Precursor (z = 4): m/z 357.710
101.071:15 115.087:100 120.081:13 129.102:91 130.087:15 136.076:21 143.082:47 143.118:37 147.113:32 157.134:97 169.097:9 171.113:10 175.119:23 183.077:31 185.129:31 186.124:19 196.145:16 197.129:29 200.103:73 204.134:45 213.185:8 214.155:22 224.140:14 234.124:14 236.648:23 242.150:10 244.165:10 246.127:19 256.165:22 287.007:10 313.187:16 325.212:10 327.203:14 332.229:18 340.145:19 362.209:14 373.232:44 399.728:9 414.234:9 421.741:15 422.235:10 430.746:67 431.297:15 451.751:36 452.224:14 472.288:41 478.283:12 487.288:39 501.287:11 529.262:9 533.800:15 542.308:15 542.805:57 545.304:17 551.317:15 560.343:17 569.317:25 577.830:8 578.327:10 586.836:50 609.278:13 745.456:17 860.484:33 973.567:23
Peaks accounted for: 147.113: y1 +K; 204.134: y2 +G; 332.229: y3 +K; 431.297: y4 +V; 560.343: y5 +E; 745.456: y7 +GK; 373.232: y7^2; 860.484: y8 +N[Deamidated]; 430.746: y8^2; 973.567: y9 +L; 487.288: y9^2; 551.317: y10^2 +Q; 586.836: y11^2 +A; 143.082: b2 +AA; 256.165: b3 +I; 327.203: b4 +A; 129.102: y1-H2O; 130.087: y1-NH3; 186.124: y2-H2O; 421.741: y8-H2O^2; 422.235: y8-NH3^2; 478.283: y9-H2O^2; 542.308: y10-H2O^2; 542.805: y10-NH3^2; 577.830: y11-H2O^2; 578.327: y11-NH3^2; 115.087: a2; 157.134: internal AI-CO; 185.129: internal AI; 200.103: internal AQ; 214.155: internal QL-CO; 242.150: internal QL; 313.187: internal IAQ; 414.234: internal LN[Deamidated]GK; 101.071: imm. Q
Potential peptides:
1. AAIAQLN[Deamidated]GKEVKGK	99%
Mods: deamidation on N7
Calculated mass: 1426.8144 Da
Share of listed intensity explained: 68%
From protein: RNA-binding protein 14 (RBM14, Q96PK6)
Position in protein: 127-140
Species: Homo sapiens
Neutral mass: 1426.811 Da

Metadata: Source organism: Homo sapiens. Sample details: strain: K562; material: nuclear fraction; extract: total protein; method: nanoLC-MS/MS Q Exactive Plus, data-dependent. The digesting enzyme was trypsin. The experiment used HCD for fragmentation.